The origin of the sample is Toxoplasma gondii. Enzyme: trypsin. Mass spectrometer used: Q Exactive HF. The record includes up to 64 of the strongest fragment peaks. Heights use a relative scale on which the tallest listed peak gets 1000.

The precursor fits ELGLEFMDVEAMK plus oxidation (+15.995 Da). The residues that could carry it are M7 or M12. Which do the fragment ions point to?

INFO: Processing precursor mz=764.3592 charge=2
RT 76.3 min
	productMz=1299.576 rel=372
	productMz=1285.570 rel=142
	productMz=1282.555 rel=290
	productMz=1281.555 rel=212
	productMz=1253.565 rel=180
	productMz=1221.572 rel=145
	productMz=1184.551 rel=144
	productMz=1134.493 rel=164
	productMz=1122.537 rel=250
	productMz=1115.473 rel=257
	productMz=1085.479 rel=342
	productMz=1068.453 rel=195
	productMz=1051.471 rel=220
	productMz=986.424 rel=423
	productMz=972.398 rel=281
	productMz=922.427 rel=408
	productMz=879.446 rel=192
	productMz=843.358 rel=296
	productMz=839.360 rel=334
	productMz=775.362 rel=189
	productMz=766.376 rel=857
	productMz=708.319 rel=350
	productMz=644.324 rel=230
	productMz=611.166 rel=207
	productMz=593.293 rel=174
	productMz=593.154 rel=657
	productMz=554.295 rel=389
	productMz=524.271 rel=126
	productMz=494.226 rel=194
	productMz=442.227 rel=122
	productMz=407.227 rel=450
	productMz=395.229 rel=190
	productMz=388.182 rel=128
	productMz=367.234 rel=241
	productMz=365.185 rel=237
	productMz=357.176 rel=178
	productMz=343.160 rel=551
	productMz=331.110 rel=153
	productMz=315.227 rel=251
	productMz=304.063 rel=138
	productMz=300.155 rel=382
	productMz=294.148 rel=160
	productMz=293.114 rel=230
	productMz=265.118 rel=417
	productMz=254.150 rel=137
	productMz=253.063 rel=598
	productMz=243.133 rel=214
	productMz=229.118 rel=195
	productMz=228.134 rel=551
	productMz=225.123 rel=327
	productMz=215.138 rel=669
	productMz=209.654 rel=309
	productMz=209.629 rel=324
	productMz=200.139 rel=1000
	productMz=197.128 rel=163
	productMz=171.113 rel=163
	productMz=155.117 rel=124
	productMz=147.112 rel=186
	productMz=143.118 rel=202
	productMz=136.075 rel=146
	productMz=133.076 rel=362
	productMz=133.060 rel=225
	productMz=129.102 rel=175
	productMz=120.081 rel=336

Checked against y3 at 365.185, y4 at 494.226 and y6 at 708.319: M12 fits, no fit for M7. Modification site M12, peptide ELGLEFMDVEAM[+15.9949]K.

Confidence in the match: very high
Fragment assignments:
147.112: y1 +K
294.148: y2 +M[+15.9949]
365.185: y3 +A
494.226: y4 +E
593.293: y5 +V
708.319: y6 +D
839.360: y7 +M
986.424: y8 +F
1115.473: y9 +E
1285.570: y11 +GL
243.133: b2 +EL
300.155: b3 +G
129.102: y1-H2O
644.324: y6-CH4SO
775.362: y7-CH4SO
922.427: y8-CH4SO
1051.471: y9-CH4SO
1221.572: y11-CH4SO
225.123: b2-H2O
395.229: b4-H2O
524.271: b5-H2O
215.138: a2
120.081: immonium F